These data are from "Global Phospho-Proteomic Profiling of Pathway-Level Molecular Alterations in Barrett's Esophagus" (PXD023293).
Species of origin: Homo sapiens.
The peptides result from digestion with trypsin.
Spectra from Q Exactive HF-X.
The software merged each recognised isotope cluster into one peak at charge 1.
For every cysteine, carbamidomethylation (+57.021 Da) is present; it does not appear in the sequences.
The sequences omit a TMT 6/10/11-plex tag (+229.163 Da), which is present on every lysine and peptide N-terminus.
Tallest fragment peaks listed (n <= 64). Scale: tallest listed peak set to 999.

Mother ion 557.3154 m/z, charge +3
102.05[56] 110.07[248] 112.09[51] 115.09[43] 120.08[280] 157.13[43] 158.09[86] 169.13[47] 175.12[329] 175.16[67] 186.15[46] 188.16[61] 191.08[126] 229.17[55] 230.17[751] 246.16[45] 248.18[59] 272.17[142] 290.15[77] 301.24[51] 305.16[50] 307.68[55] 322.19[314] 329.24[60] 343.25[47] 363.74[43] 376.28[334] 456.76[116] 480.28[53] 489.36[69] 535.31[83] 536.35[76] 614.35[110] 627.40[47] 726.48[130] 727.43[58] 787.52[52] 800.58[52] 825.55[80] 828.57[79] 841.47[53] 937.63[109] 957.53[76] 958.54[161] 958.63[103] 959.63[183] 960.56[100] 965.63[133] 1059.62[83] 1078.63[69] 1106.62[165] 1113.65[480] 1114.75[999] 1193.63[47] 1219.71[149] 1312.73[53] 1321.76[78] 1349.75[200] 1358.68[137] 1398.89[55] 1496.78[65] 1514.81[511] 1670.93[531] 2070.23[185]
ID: ENKEFLEFR - 99%
Modifications: only the fixed ones | Chemical formula: C71[13C]8H122N16[15N]2O21 | Theoretical neutral mass: 1668.9241 Da | Precursor error: +0.2 ppm | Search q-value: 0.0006 | From protein: Protein NipSnap homolog 2 (NIPSNAP2, O75323) | Residues: 146-154 | Observed mass: 1668.924 Da
Marked peaks: 102.05 [imm E]; 112.09 [imm R-NH3]; 120.08 [imm F]; 158.09 [y1-NH3]; 175.12 [y1]; 230.17 [cleaved tag]; 305.16 [y2-NH3]; 322.19 [y2]; 480.28 [b4(2+)]; 1078.63 [a5]; 1106.62 [b5]; 1219.71 [b6]